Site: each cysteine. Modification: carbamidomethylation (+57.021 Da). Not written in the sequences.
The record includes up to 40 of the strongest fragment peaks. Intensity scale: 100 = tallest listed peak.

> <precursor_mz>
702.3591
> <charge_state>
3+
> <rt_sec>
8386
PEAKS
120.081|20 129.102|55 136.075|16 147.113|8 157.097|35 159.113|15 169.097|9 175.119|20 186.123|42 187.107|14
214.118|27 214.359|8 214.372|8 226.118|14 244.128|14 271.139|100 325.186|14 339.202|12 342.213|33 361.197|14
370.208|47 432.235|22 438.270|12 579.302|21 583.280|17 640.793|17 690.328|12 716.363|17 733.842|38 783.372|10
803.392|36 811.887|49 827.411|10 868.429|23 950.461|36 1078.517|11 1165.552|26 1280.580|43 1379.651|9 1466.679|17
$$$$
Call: GVNVIGVSVDSQFSHFAWR [99%]
Modifications: none; Elemental formula: C96H141N27O27; Error: +3.1 ppm; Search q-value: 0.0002
Fragment annotation:
y1 175.119
y2 361.197
y3 432.235
y4 579.302
y5 716.363
y6 803.392
y7 950.461
y8 1078.517
y9 1165.552
y9^2+ 583.280
y10 1280.580
y10^2+ 640.793
y11 1379.651
y11^2+ 690.328
y12 1466.679
y12^2+ 733.842
y13^2+ 783.372
y14^2+ 811.887
y15^2+ 868.429
b2 157.097
b3 271.139
b4 370.208
a2 129.102
a4 342.213
int VS-CO 159.113
int VS-H2O 169.097
int VN-CO 186.123
int VS 187.107
int VN 214.118
int GVS-H2O 226.118
int GVS 244.128
immonium F 120.081

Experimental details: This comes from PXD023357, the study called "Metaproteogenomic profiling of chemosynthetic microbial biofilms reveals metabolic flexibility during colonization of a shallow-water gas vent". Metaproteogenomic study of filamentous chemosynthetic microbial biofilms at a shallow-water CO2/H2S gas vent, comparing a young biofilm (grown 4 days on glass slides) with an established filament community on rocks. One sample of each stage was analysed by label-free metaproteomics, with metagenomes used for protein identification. Sample conditions: organism: microbial mat metagenome (Epsilon- and Gammaproteobacteria); material: filamentous microbial biofilm; setting: shallow-water marine gas vent, about 3 m depth; extract: total protein, Laemmli buffer and urea, in-gel trypsin digest; method: label-free nanoLC-MS/MS, C18, Q Exactive HF, data-dependent acquisition. Enzyme used for proteolysis: trypsin.